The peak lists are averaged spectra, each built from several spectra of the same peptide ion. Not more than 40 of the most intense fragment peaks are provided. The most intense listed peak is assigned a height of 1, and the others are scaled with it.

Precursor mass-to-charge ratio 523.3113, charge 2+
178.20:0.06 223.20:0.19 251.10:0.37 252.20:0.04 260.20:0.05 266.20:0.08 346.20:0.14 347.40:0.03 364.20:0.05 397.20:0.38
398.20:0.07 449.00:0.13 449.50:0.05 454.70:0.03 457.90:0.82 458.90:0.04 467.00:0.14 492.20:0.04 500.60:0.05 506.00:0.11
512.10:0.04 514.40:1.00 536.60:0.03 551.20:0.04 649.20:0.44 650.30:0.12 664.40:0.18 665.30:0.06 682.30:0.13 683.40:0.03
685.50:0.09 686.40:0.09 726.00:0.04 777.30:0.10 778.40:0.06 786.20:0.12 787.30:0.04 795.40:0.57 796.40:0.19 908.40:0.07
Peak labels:
| m/z | ion |
|---|---|
| 260.20 | y2 +KI |
| 397.20 | y3 +H |
| 512.10 | y4 +D |
| 682.30 | y6 +GL |
| 795.40 | y7 +L |
| 908.40 | y8 +I |
| 454.70 | y8(2+) |
| 251.10 | b2 +HI |
| 364.20 | b3 +L |
| 649.20 | b6 +GLD |
| 786.20 | b7 +H |
| 457.90 | b8(2+) +K |
| 664.40 | y6-H2O |
| 777.30 | y7-H2O |
| 346.20 | b3-H2O |
| 223.20 | a2 |
| 514.40 | precursor-H2O(2+) |
| 650.30 | b6+i |
| 683.40 | y6+i |
| 787.30 | b7+i |
| 796.40 | y7+i |
Interpretation: HILGLDHKI
Estimated confidence: 0.99
Molecular formula: C48H80N14O12 | Monoisotopic mass: 1044.6080 Da | Intensity explained: 80% | Cleavages seen: 7 of 8 | Order not fixed by the main ion series: G4-L5

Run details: The sample material stems from Escherichia coli. Which fragmentation method? CID. Expect fragment mass errors of up to 0.5 m/z.